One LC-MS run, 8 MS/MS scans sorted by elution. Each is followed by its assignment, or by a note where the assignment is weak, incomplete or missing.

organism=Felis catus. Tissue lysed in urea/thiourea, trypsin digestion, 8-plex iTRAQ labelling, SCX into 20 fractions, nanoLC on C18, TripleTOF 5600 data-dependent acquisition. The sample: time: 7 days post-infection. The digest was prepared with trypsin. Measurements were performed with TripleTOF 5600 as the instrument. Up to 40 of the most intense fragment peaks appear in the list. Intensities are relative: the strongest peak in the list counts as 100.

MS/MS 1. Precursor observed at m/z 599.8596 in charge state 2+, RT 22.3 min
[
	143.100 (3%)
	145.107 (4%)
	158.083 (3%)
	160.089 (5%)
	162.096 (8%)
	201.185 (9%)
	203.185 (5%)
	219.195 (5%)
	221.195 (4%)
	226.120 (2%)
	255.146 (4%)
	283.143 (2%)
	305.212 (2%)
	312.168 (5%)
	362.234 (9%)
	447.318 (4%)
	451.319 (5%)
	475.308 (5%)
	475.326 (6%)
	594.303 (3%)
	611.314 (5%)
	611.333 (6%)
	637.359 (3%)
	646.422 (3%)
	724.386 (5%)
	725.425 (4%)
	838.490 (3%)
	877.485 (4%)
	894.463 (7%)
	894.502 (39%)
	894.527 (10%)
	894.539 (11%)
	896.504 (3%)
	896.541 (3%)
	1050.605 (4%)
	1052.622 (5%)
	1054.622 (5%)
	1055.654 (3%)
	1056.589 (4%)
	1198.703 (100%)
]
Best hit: [+304.2054]-GLLGPQGPR (0.90)
Mods: an iTRAQ 8-plex tag on the N-terminus
Elemental formula: C46[13C]7H91N16[15N]O14
Calculated mass: 1197.7137 Da
Intensity explained: 12%
Bond coverage: 3 of 8
From protein: Collagen type V alpha 2 chain (COL5A2, A0ABI7YY60)
Residues the ladder does not order: G4-R9
Labelled peaks:
[
	143.100 (3%) = ?
	145.107 (4%) = ?
	158.083 (3%) = ?
	160.089 (5%) = ?
	162.096 (8%) = ?
	201.185 (9%) = ?
	203.185 (5%) = ?
	219.195 (5%) = ?
	221.195 (4%) = ?
	226.120 (2%) = ?
	255.146 (4%) = y2-NH3+
	283.143 (2%) = ?
	305.212 (2%) = intact tag
	312.168 (5%) = y3-NH3+
	362.234 (9%) = b1+
	447.318 (4%) = a2+
	451.319 (5%) = ?
	475.308 (5%) = ?
	475.326 (6%) = b2+
	594.303 (3%) = y6-NH3+
	611.314 (5%) = ?
	611.333 (6%) = y6+
	637.359 (3%) = ?
	646.422 (3%) = ?
	724.386 (5%) = ?
	725.425 (4%) = ?
	838.490 (3%) = ?
	877.485 (4%) = ?
	894.463 (7%) = ?
	894.502 (39%) = ?
	894.527 (10%) = ?
	894.539 (11%) = ?
	896.504 (3%) = ?
	896.541 (3%) = ?
	1050.605 (4%) = ?
	1052.622 (5%) = ?
	1054.622 (5%) = ?
	1055.654 (3%) = ?
	1056.589 (4%) = ?
	1198.703 (100%) = ?
]

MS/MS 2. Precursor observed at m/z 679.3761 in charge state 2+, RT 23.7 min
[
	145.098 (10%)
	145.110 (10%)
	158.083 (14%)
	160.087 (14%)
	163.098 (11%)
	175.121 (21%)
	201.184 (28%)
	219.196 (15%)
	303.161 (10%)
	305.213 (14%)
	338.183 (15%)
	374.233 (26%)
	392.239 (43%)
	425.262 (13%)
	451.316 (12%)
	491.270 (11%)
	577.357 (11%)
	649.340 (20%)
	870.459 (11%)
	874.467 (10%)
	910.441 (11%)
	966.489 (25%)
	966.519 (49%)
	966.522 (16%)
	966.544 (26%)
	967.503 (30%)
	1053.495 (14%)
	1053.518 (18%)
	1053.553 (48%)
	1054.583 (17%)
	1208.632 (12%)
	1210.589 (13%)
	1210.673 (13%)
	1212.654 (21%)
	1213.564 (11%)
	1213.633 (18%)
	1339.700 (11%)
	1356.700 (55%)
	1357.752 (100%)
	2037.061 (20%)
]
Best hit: [+304.2054]-SPPGAAMPGLR (0.60); else something else (0.40)
Labelled peaks:
[
	145.098 (10%) = ?
	145.110 (10%) = ?
	158.083 (14%) = ?
	160.087 (14%) = ?
	163.098 (11%) = ?
	175.121 (21%) = y1+
	201.184 (28%) = ?
	219.196 (15%) = ?
	303.161 (10%) = ?
	305.213 (14%) = intact tag
	338.183 (15%) = ?
	374.233 (26%) = ?
	392.239 (43%) = b1+
	425.262 (13%) = ?
	451.316 (12%) = ?
	491.270 (11%) = ?
	577.357 (11%) = ?
	649.340 (20%) = ?
	870.459 (11%) = ?
	874.467 (10%) = ?
	910.441 (11%) = ?
	966.489 (25%) = ?
	966.519 (49%) = y10+
	966.522 (16%) = ?
	966.544 (26%) = ?
	967.503 (30%) = ?
	1053.495 (14%) = ?
	1053.518 (18%) = ?
	1053.553 (48%) = ?
	1054.583 (17%) = ?
	1208.632 (12%) = ?
	1210.589 (13%) = ?
	1210.673 (13%) = ?
	1212.654 (21%) = ?
	1213.564 (11%) = ?
	1213.633 (18%) = ?
	1339.700 (11%) = ?
	1356.700 (55%) = ?
	1357.752 (100%) = precursor+
	2037.061 (20%) = ?
]

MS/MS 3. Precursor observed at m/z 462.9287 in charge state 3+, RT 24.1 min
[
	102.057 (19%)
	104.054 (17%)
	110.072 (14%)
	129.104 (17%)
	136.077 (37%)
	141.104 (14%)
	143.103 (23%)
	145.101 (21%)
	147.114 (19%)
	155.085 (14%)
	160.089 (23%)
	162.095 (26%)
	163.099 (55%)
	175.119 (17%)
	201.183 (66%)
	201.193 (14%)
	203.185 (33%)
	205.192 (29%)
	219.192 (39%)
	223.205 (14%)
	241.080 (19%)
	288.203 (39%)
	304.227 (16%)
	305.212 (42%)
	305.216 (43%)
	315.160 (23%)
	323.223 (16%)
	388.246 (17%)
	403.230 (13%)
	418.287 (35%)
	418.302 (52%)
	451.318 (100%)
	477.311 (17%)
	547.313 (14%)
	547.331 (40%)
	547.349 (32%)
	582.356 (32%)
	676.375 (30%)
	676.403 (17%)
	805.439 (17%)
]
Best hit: [+304.2054]-AGSRERGPPR (0.90)
Mods: an iTRAQ 8-plex tag on the N-terminus
Elemental formula: C50[13C]7H99N22[15N]O17
Calculated mass: 1385.7794 Da
Intensity explained: 12%
Bond coverage: 3 of 9
From protein: YLPM1-like spectrin repeat domain-containing protein (YLPM1, A0ABI8AD03)
Residues the ladder does not order: A1-R4, R6-P9
Labelled peaks:
[
	102.057 (19%) = ?
	104.054 (17%) = ?
	110.072 (14%) = ?
	129.104 (17%) = ?
	136.077 (37%) = ?
	141.104 (14%) = ?
	143.103 (23%) = ?
	145.101 (21%) = ?
	147.114 (19%) = ?
	155.085 (14%) = ?
	160.089 (23%) = ?
	162.095 (26%) = ?
	163.099 (55%) = ?
	175.119 (17%) = y1+
	201.183 (66%) = ?
	201.193 (14%) = ?
	203.185 (33%) = ?
	205.192 (29%) = ?
	219.192 (39%) = ?
	223.205 (14%) = ?
	241.080 (19%) = ?
	288.203 (39%) = ?
	304.227 (16%) = ?
	305.212 (42%) = intact tag
	305.216 (43%) = ?
	315.160 (23%) = ?
	323.223 (16%) = ?
	388.246 (17%) = ?
	403.230 (13%) = b5++
	418.287 (35%) = ?
	418.302 (52%) = ?
	451.318 (100%) = ?
	477.311 (17%) = ?
	547.313 (14%) = ?
	547.331 (40%) = ?
	547.349 (32%) = ?
	582.356 (32%) = y5+
	676.375 (30%) = ?
	676.403 (17%) = b4+
	805.439 (17%) = b5+
]

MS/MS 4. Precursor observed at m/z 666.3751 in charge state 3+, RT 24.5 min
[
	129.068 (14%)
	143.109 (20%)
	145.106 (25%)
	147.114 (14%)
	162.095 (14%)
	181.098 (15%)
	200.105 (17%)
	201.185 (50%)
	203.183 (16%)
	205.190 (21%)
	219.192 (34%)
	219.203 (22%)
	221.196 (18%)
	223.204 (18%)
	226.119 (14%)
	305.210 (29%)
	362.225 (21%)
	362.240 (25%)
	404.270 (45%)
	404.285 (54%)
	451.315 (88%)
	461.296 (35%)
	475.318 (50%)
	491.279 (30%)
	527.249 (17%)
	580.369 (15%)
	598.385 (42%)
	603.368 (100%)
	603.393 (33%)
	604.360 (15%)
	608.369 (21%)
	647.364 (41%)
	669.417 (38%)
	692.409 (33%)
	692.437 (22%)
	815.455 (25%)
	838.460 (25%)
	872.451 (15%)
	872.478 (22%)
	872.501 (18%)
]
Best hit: [+304.2054]-VAQPTAEQAQAFK[+304.2054] (0.99)
Mods: an iTRAQ 8-plex tag on the N-terminus and an iTRAQ 8-plex tag on K13
Elemental formula: C75[13C]14H145N23[15N]2O26
Calculated mass: 1996.1203 Da
Intensity explained: 37%
Bond coverage: 7 of 12
From protein: A-Raf proto-oncogene, serine/threonine kinase (ARAF, A0ABI7VZX4)
Residues the ladder does not order: P4-A6, E7-Q10
Labelled peaks:
[
	129.068 (14%) = ?
	143.109 (20%) = ?
	145.106 (25%) = ?
	147.114 (14%) = ?
	162.095 (14%) = ?
	181.098 (15%) = ?
	200.105 (17%) = ?
	201.185 (50%) = ?
	203.183 (16%) = ?
	205.190 (21%) = ?
	219.192 (34%) = ?
	219.203 (22%) = ?
	221.196 (18%) = ?
	223.204 (18%) = ?
	226.119 (14%) = ?
	305.210 (29%) = intact tag
	362.225 (21%) = ?
	362.240 (25%) = ?
	404.270 (45%) = ?
	404.285 (54%) = b1+
	451.315 (88%) = y1+
	461.296 (35%) = ?
	475.318 (50%) = b2+
	491.279 (30%) = ?
	527.249 (17%) = ?
	580.369 (15%) = y2-H2O+
	598.385 (42%) = y2+
	603.368 (100%) = b3+
	603.393 (33%) = ?
	604.360 (15%) = ?
	608.369 (21%) = ?
	647.364 (41%) = ?
	669.417 (38%) = y3+
	692.409 (33%) = ?
	692.437 (22%) = ?
	815.455 (25%) = ?
	838.460 (25%) = ?
	872.451 (15%) = ?
	872.478 (22%) = ?
	872.501 (18%) = b6+
]

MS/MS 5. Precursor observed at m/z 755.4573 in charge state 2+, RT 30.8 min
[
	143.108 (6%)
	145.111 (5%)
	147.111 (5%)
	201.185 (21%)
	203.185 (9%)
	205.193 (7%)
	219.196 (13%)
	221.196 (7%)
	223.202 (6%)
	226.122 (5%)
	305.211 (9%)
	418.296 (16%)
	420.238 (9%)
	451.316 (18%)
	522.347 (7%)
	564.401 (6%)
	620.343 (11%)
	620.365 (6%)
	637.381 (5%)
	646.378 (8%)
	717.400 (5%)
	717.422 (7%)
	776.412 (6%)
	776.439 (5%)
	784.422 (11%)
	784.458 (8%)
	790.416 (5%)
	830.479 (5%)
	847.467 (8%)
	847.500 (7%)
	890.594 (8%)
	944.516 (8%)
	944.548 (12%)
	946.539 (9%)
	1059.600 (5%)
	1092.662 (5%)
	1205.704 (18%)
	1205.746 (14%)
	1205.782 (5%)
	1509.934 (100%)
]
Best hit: [+304.2054]-LENERLK[+304.2054] (0.60); else something else (0.40)
Labelled peaks:
[
	143.108 (6%) = ?
	145.111 (5%) = ?
	147.111 (5%) = ?
	201.185 (21%) = ?
	203.185 (9%) = ?
	205.193 (7%) = ?
	219.196 (13%) = ?
	221.196 (7%) = ?
	223.202 (6%) = ?
	226.122 (5%) = ?
	305.211 (9%) = intact tag
	418.296 (16%) = b1+
	420.238 (9%) = ?
	451.316 (18%) = y1+
	522.347 (7%) = ?
	564.401 (6%) = y2+
	620.343 (11%) = ?
	620.365 (6%) = ?
	637.381 (5%) = ?
	646.378 (8%) = ?
	717.400 (5%) = ?
	717.422 (7%) = ?
	776.412 (6%) = ?
	776.439 (5%) = ?
	784.422 (11%) = ?
	784.458 (8%) = ?
	790.416 (5%) = b4+
	830.479 (5%) = ?
	847.467 (8%) = ?
	847.500 (7%) = ?
	890.594 (8%) = ?
	944.516 (8%) = ?
	944.548 (12%) = ?
	946.539 (9%) = b5+
	1059.600 (5%) = b6+
	1092.662 (5%) = ?
	1205.704 (18%) = ?
	1205.746 (14%) = ?
	1205.782 (5%) = ?
	1509.934 (100%) = ?
]
Probable second peptide in the scan: [+304.2054]-NQVALNPQNTVFDAK[+304.2054], 3+, precursor 756.42. Ions: 637.381 y3+, 646.378 b3+, 717.422 b4+, 944.548 b6+

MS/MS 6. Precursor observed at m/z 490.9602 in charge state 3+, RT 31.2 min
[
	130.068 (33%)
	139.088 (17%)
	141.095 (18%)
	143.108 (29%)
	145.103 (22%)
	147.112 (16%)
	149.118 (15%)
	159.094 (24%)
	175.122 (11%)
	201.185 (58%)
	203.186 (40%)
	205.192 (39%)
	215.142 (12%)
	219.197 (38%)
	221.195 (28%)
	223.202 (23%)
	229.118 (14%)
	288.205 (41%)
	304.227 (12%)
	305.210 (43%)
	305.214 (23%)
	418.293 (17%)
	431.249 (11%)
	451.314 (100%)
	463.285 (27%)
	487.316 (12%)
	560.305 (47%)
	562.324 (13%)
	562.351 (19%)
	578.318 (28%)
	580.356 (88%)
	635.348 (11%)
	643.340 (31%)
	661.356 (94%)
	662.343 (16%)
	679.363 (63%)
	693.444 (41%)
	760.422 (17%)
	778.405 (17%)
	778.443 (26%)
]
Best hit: [+304.2054]-WSTVIEK[+304.2054] (0.99)
Mods: an iTRAQ 8-plex tag on the N-terminus and an iTRAQ 8-plex tag on K7
Elemental formula: C54[13C]14H111N15[15N]2O18
Calculated mass: 1469.8703 Da
Intensity explained: 50%
Bond coverage: 5 of 6
From protein: Interferon-induced GTP-binding protein Mx1 (MX1, A0ABI7XYM1)
Residues the ladder does not order: W1-S2
Labelled peaks:
[
	130.068 (33%) = ?
	139.088 (17%) = ?
	141.095 (18%) = ?
	143.108 (29%) = ?
	145.103 (22%) = ?
	147.112 (16%) = ?
	149.118 (15%) = ?
	159.094 (24%) = Imm-W
	175.122 (11%) = ?
	201.185 (58%) = ?
	203.186 (40%) = ?
	205.192 (39%) = ?
	215.142 (12%) = ?
	219.197 (38%) = ?
	221.195 (28%) = ?
	223.202 (23%) = ?
	229.118 (14%) = ?
	288.205 (41%) = ?
	304.227 (12%) = ?
	305.210 (43%) = intact tag
	305.214 (23%) = ?
	418.293 (17%) = ?
	431.249 (11%) = ?
	451.314 (100%) = y1+
	463.285 (27%) = a1+
	487.316 (12%) = ?
	560.305 (47%) = b2-H2O+
	562.324 (13%) = ?
	562.351 (19%) = y2-H2O+
	578.318 (28%) = b2+
	580.356 (88%) = y2+
	635.348 (11%) = ?
	643.340 (31%) = ?
	661.356 (94%) = b3-H2O+
	662.343 (16%) = ?
	679.363 (63%) = b3+
	693.444 (41%) = y3+
	760.422 (17%) = b4-H2O+
	778.405 (17%) = ?
	778.443 (26%) = b4+
]

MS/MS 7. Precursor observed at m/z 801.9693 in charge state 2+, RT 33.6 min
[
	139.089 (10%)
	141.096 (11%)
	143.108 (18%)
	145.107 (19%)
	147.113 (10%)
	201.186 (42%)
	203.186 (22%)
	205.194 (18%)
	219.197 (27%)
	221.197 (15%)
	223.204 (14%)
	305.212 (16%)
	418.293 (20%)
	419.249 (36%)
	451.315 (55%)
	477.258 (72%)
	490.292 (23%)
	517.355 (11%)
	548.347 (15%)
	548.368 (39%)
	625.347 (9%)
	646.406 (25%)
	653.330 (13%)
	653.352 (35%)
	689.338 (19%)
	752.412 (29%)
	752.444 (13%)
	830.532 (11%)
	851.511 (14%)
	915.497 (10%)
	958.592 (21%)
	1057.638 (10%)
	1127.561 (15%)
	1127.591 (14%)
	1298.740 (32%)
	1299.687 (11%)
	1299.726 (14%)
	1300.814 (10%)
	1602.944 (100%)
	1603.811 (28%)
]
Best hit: [+304.2054]-NAYVWTLK[+304.2054] (0.99)
Mods: an iTRAQ 8-plex tag on the N-terminus and an iTRAQ 8-plex tag on K8
Elemental formula: C62[13C]14H119N17[15N]2O18
Calculated mass: 1601.9391 Da
Intensity explained: 34%
Bond coverage: 5 of 7
From protein: Actin-related protein 2/3 complex subunit (ARPC1B, A0ABI7WC40)
Residues the ladder does not order: W5-L7
Labelled peaks:
[
	139.089 (10%) = ?
	141.096 (11%) = ?
	143.108 (18%) = ?
	145.107 (19%) = ?
	147.113 (10%) = ?
	201.186 (42%) = ?
	203.186 (22%) = ?
	205.194 (18%) = ?
	219.197 (27%) = ?
	221.197 (15%) = ?
	223.204 (14%) = ?
	305.212 (16%) = intact tag
	418.293 (20%) = ?
	419.249 (36%) = b1+
	451.315 (55%) = y1+
	477.258 (72%) = ?
	490.292 (23%) = b2+
	517.355 (11%) = ?
	548.347 (15%) = ?
	548.368 (39%) = ?
	625.347 (9%) = a3+
	646.406 (25%) = ?
	653.330 (13%) = ?
	653.352 (35%) = b3+
	689.338 (19%) = ?
	752.412 (29%) = b4+
	752.444 (13%) = ?
	830.532 (11%) = ?
	851.511 (14%) = y4+
	915.497 (10%) = ?
	958.592 (21%) = ?
	1057.638 (10%) = ?
	1127.561 (15%) = ?
	1127.591 (14%) = ?
	1298.740 (32%) = ?
	1299.687 (11%) = ?
	1299.726 (14%) = ?
	1300.814 (10%) = ?
	1602.944 (100%) = precursor+
	1603.811 (28%) = ?
]

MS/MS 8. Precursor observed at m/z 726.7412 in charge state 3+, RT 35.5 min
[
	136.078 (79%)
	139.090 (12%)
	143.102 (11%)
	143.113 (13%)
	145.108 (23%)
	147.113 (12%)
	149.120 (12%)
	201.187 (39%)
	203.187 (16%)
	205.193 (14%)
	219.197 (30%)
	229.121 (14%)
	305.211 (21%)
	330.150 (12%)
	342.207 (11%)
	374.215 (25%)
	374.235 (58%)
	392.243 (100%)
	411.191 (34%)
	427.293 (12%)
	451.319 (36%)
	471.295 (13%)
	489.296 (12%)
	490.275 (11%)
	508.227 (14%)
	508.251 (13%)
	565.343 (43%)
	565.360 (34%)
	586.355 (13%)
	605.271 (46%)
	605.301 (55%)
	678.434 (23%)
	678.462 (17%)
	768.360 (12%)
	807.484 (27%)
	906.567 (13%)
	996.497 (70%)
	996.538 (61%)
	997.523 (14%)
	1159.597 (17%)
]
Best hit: [+304.2054]-SPPPPTDYLVEINK[+304.2054] (0.99)
Mods: an iTRAQ 8-plex tag on the N-terminus and an iTRAQ 8-plex tag on K14
Elemental formula: C86[13C]14H160N22[15N]2O29
Calculated mass: 2177.2193 Da
Intensity explained: 44%
Bond coverage: 10 of 13
From protein: Utrophin (UTRN, A0ABI7X2K6)
Residues the ladder does not order: P4-D7
Labelled peaks:
[
	136.078 (79%) = Imm-Y
	139.090 (12%) = ?
	143.102 (11%) = ?
	143.113 (13%) = ?
	145.108 (23%) = ?
	147.113 (12%) = ?
	149.120 (12%) = ?
	201.187 (39%) = ?
	203.187 (16%) = ?
	205.193 (14%) = ?
	219.197 (30%) = ?
	229.121 (14%) = ?
	305.211 (21%) = intact tag
	330.150 (12%) = ?
	342.207 (11%) = ?
	374.215 (25%) = ?
	374.235 (58%) = ?
	392.243 (100%) = b1+
	411.191 (34%) = int PPTD
	427.293 (12%) = ?
	451.319 (36%) = y1+
	471.295 (13%) = b2-H2O+
	489.296 (12%) = b2+
	490.275 (11%) = ?
	508.227 (14%) = ?
	508.251 (13%) = ?
	565.343 (43%) = ?
	565.360 (34%) = y2+
	586.355 (13%) = b3+
	605.271 (46%) = ?
	605.301 (55%) = ?
	678.434 (23%) = y3+
	678.462 (17%) = ?
	768.360 (12%) = ?
	807.484 (27%) = y4+
	906.567 (13%) = y5+
	996.497 (70%) = ?
	996.538 (61%) = b7+
	997.523 (14%) = ?
	1159.597 (17%) = b8+
]